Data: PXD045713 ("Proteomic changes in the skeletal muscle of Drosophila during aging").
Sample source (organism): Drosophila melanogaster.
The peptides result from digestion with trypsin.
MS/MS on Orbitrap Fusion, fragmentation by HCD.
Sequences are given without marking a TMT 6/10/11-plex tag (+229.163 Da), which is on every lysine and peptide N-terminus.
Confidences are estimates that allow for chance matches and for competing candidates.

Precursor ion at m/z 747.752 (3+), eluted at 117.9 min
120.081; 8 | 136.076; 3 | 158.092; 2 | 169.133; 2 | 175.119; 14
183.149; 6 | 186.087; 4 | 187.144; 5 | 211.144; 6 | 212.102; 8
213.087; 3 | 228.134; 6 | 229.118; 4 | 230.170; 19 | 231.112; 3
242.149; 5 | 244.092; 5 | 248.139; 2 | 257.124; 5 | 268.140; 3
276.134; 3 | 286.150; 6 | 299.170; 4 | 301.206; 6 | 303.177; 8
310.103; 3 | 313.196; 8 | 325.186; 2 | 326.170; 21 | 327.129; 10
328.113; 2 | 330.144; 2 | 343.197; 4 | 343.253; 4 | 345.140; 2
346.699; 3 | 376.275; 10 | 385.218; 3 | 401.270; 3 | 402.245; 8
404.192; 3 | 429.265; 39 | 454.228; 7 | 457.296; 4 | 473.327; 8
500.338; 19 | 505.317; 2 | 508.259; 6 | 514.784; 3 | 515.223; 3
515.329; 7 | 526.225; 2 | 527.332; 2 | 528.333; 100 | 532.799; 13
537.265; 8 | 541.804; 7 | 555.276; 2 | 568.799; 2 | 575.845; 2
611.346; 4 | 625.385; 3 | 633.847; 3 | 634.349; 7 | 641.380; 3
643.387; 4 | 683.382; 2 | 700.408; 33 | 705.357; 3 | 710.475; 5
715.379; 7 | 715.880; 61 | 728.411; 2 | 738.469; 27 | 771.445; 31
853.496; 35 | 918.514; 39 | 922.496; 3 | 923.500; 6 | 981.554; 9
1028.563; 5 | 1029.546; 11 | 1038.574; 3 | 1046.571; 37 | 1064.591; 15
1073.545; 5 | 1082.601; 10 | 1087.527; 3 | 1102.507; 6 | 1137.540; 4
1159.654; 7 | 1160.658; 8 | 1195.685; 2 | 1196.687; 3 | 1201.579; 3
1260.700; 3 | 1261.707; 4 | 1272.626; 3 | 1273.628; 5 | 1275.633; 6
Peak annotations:
  175.119 y1
  303.177 y2
  402.245 y3
  515.329 y4
  643.387 y5
  700.408 y6
  771.445 y7
  918.514 y8
  1046.571 y9
  1159.654 y10
  1260.700 y11
  301.206 b1
  429.265 b2
  528.333 b3
  625.385 b4
  738.469 b5
  853.496 b6
  981.554 b7
  1082.601 b8
  1195.685 b9
  158.092 y1-NH3
  286.150 y2-NH3
  385.218 y3-NH3
  683.382 y6-NH3
  1029.546 y9-NH3
  1064.591 b8-H2O
  401.270 a2
  500.338 a3
  710.475 a5
  183.149 internal PL-CO
  186.087 internal GQ
  211.144 internal PL
  228.134 internal QV
  229.118 internal LD
  242.149 internal IQ
  244.092 internal DQ
  248.139 internal QF-CO
  257.124 internal AGQ
  276.134 internal QF
  299.170 internal GQL
  325.186 internal QVP
  326.170 internal PLD
  327.129 internal DQT-H2O
  343.197 internal QTI
  345.140 internal DQT
  404.192 internal QFAG
  454.228 internal PLDQ
  555.276 internal PLDQT
  120.081 imm. F
  230.170 whole tag
  1160.658 y10 isotope
  1196.687 b9 isotope
  1261.707 y11 isotope
Leading candidate: AQVPLDQTIQFAGQLVQR
Estimated confidence: 99%
Modifications: only the fixed ones; Elemental formula: C97[13C]4H166N27[15N]O29; Calculated mass: 2240.2480 Da; Matched intensity: 71%; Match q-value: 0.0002; Precursor neutral mass: 2240.234 Da; Order not fixed by the main ion series: none